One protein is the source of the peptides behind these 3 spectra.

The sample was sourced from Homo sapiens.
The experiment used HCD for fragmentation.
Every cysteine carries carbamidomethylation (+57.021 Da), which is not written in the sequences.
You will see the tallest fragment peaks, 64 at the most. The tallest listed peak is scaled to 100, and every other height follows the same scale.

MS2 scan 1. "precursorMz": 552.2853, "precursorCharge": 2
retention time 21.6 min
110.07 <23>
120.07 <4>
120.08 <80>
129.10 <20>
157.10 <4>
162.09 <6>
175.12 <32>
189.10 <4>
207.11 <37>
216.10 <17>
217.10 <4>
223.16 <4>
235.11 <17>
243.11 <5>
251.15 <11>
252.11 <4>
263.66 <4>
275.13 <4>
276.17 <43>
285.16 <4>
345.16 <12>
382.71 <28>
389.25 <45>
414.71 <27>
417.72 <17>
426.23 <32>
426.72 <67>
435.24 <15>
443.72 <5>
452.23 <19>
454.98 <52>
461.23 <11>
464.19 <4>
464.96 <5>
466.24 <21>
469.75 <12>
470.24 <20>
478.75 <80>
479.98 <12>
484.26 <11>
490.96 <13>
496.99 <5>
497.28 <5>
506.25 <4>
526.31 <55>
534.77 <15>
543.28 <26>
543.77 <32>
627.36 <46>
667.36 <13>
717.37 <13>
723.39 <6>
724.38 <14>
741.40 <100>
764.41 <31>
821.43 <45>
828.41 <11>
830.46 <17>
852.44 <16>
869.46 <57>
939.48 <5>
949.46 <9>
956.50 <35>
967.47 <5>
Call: FSQNTHLTR (prob. 99%)
Fragment ions: 175.12: y1; 276.17: y2; 389.25: y3; 526.31: y4; 263.66: y4++; 627.36: y5; 741.40: y6; 869.46: y7; 435.24: y7++; 956.50: y8; 478.75: y8++; 235.11: b2; 828.41: b7; 414.71: b7++; 723.39: y6-H2O; 724.38: y6-NH3; 852.44: y7-NH3; 426.23: y7-H2O++; 426.72: y7-NH3++; 939.48: y8-NH3; 469.75: y8-H2O++; 470.24: y8-NH3++; 217.10: b2-H2O; 345.16: b3-H2O; 207.11: a2; 543.28: parent-H2O++; 543.77: parent-NH3++; 216.10: internal SQ; 223.16: internal HL-CO; 243.11: internal QN; 251.15: internal HL; 110.07: immonium H; 120.08: immonium F

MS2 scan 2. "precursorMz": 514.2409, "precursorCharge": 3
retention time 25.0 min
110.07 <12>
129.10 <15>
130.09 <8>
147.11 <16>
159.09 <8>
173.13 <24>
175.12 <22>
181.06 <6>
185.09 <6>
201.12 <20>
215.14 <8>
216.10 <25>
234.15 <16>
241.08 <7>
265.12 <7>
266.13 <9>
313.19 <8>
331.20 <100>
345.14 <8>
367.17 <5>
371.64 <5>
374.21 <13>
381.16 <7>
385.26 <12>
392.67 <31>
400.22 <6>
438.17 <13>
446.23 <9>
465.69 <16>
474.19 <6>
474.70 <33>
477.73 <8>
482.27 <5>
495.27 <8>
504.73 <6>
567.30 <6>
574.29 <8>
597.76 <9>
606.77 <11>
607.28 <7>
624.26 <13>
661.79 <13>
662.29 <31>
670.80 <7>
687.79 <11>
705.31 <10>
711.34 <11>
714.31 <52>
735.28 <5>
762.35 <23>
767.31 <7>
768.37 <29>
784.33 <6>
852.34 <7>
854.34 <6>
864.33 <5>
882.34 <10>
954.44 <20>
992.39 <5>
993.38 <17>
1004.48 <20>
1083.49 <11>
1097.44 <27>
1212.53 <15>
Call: ISQEEWGHQDPSK (prob. 99%)
Fragment ions: 147.11: y1; 234.15: y2; 331.20: y3; 446.23: y4; 574.29: y5; 711.34: y6; 768.37: y7; 954.44: y8; 477.73: y8++; 1083.49: y9; 1212.53: y10; 606.77: y10++; 670.80: y11++; 714.31: y12++; 201.12: b2; 129.10: y1-H2O; 130.09: y1-NH3; 313.19: y3-H2O; 597.76: y10-H2O++; 661.79: y11-H2O++; 662.29: y11-NH3++; 705.31: y12-H2O++; 173.13: a2; 185.09: internal PS; 216.10: internal SQ; 266.13: internal HQ; 345.14: internal SQE; 381.16: internal HQD; 438.17: internal GHQD; 474.19: internal SQEE; 110.07: immonium H; 159.09: immonium W

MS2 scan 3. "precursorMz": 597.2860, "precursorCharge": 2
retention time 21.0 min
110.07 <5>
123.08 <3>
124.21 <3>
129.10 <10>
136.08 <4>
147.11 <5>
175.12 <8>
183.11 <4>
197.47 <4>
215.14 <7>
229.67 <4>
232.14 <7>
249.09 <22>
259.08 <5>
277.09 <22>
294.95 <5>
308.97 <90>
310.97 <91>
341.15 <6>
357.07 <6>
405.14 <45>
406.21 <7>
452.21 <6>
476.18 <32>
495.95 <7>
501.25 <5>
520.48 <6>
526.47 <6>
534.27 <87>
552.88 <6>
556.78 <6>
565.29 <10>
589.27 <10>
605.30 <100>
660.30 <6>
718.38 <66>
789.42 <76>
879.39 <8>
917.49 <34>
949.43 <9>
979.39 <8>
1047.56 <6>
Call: M[+15.9949]EQALAGASSGR (prob. 99%)
Fragment ions: 175.12: y1; 232.14: y2; 406.21: y4; 534.27: y6; 605.30: y7; 718.38: y8; 789.42: y9; 917.49: y10; 277.09: b2; 405.14: b3; 476.18: b4; 589.27: b5; 660.30: b6; 259.08: b2-H2O; 249.09: a2; 565.29: parent-CH4SO++

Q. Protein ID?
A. Zinc finger protein 263 (ZNF263, O14978).

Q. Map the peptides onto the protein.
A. ISQEEWGHQDPSK (226-238), MEQALAGASSGR (353-364), FSQNTHLTR (443-451).

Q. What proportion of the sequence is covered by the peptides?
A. 5% of the sequence (34 out of 683 residues).